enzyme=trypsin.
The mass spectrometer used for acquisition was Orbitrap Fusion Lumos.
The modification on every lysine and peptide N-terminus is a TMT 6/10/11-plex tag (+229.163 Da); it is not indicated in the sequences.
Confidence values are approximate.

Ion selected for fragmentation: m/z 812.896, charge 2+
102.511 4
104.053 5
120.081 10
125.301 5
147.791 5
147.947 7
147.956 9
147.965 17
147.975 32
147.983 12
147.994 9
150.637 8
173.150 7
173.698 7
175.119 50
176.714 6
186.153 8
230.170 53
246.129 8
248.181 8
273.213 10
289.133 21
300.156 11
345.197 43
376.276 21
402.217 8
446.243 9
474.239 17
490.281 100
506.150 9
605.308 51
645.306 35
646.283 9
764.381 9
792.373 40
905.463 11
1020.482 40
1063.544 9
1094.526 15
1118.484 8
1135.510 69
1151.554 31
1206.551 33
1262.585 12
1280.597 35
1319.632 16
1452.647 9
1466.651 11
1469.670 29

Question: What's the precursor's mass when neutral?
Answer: Take the m/z, subtract 1.00728, multiply what remains by 2, and you get 1623.777 Da.

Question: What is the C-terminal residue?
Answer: Arginine (R).

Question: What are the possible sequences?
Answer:
- DEGNFLDDALMR, probability 99%

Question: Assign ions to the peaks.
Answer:
104.053	imm(M)
120.081	imm(F)
175.119	y(1)
230.170	intact tag
289.133	y(2)-NH3
300.156	internal DAL
345.197	b(1)
402.217	y(3)-NH3
446.243	a(2)
474.239	b(2)
490.281	y(4)
605.308	y(5)
645.306	b(4)
764.381	a(5)
792.373	b(5)
905.463	b(6)
1020.482	b(7)
1094.526	y(9)
1118.484	b(8)-NH3
1135.510	b(8)
1151.554	y(10)
1206.551	b(9)
1262.585	y(11)-H2O
1280.597	y(11)
1319.632	b(10)

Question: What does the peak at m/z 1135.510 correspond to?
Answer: The annotation at m/z 1135.510 is b(8), which stands for the first 8 residues (DEGNFLDD), charge 1+.